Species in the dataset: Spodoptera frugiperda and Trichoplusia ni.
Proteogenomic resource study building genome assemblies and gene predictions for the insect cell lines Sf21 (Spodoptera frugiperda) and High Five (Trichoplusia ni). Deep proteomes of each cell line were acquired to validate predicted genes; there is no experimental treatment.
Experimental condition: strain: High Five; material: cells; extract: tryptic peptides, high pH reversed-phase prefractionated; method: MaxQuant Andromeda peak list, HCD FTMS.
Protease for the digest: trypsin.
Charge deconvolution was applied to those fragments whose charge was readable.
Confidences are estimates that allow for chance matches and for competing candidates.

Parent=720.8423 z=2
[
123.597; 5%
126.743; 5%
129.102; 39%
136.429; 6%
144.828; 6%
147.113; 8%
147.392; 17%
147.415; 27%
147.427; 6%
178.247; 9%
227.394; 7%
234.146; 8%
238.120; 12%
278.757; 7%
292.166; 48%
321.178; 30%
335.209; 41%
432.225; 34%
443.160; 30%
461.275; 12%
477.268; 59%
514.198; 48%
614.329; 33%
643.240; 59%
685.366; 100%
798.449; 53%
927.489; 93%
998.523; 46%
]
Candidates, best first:
1. KYC[Trioxidation]AEIAHGVSSK, favoured
Marked peaks: 147.113 is y1 | 234.146 is y2 | 321.178 is y3 | 477.268 is y5 | 614.329 is y6 | 685.366 is y7 | 798.449 is y8 | 927.489 is y9 | 998.523 is y10 | 292.166 is b2 | 443.160 is b3 | 514.198 is b4 | 643.240 is b5 | 129.102 is y1-H2O